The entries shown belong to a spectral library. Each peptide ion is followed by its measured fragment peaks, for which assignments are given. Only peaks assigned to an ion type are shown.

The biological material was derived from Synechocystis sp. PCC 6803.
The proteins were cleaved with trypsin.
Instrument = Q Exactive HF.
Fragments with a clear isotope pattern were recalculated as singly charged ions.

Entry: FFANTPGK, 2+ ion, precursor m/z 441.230
120.08 100 imm F
129.10 6 y(1)-18
147.11 3 y(1)
267.15 22 a(2)
295.14 4 b(2)
301.19 20 y(3)
402.23 3 y(4)
498.27 2 y(5)-18
516.28 4 y(5)
587.31 25 y(6)
734.38 9 y(7)
Match confidence: 0.99

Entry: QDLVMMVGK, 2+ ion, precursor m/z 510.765
101.07 9 a(1)
104.05 11 imm M
129.10 49 y(1)-18
130.09 13 y(1)-17
147.11 31 y(1)
186.12 7 y(2)-18
187.11 8 y(2)-17
204.13 87 y(2)
226.08 24 b(2)-18
227.07 14 b(2)-17
231.12 8 int VM
235.09 5 int MM-28
244.09 30 b(2)
263.09 12 int MM
283.14 5 y(5)^2
303.20 44 y(3)
339.17 15 b(3)-18
340.15 20 b(3)-17
362.16 9 int VMM
434.24 31 y(4)
438.23 5 b(4)-18
439.22 13 b(4)-17
501.76 5 precursor-18^2
565.28 100 y(5)
569.28 30 b(5)-18
570.26 12 b(5)-17
664.35 29 y(6)
700.31 14 b(6)-18
777.44 14 y(7)
Match confidence: 0.99

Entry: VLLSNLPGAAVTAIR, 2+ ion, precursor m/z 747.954
173.13 3 int LS-28
175.12 6 y(1)
183.11 4 int LS-18
185.16 9 a(2)
201.12 3 int LS
202.08 4 int SN
213.16 18 b(2)
297.16 3 int PGAA
315.17 7 int LSN
326.24 4 b(3)
396.22 3 int PGAAV
428.25 6 int LLSN
460.29 2 y(4)
509.31 3 b(5)-18
510.29 4 b(5)-17
527.32 5 b(5)
623.38 2 b(6)-17
630.39 2 y(6)
640.40 5 b(6)
758.45 5 y(8)
855.50 100 y(9)
968.59 8 y(10)
1082.63 8 y(11)
1169.66 15 y(12)
1282.75 4 y(13)
Match confidence: 0.99

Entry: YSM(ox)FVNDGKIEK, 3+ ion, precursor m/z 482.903
102.06 3 imm E
104.05 5 imm M
120.08 8 imm F
129.10 59 y(1)-18
130.09 8 y(1)-17
136.08 100 imm Y
147.11 14 y(1)
223.11 13 a(2)
235.07 9 int SM(ox)
251.10 4 b(2)
276.16 3 y(2)
287.68 4 y(5)^2
380.13 5 b(3)-18
382.14 5 int SM(ox)F
389.24 5 y(3)
394.18 4 int M(ox)FV
574.36 4 y(5)
598.80 3 y(10)^2
689.38 5 y(6)
786.40 2 y(7)-17
803.43 17 y(7)
902.49 9 y(8)
1049.56 8 y(9)
Match confidence: 0.99

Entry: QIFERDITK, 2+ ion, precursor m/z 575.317
101.07 7 a(1)
102.06 6 imm E
120.08 25 imm F
129.10 89 y(1)-18
130.09 42 y(1)-17
147.11 68 y(1)
197.13 42 int IT-18
214.15 67 a(2)
215.14 8 int IT
224.14 20 b(2)-18
230.15 9 y(2)-18
242.15 14 b(2)
248.16 42 y(2)
361.24 17 y(3)
566.31 15 precursor-18^2
632.37 7 y(5)
761.41 11 y(6)
772.36 24 b(6)-17
789.39 13 b(6)
885.45 20 b(7)-17
902.47 16 b(7)
908.48 100 y(7)
986.49 7 b(8)-17
Match confidence: 0.99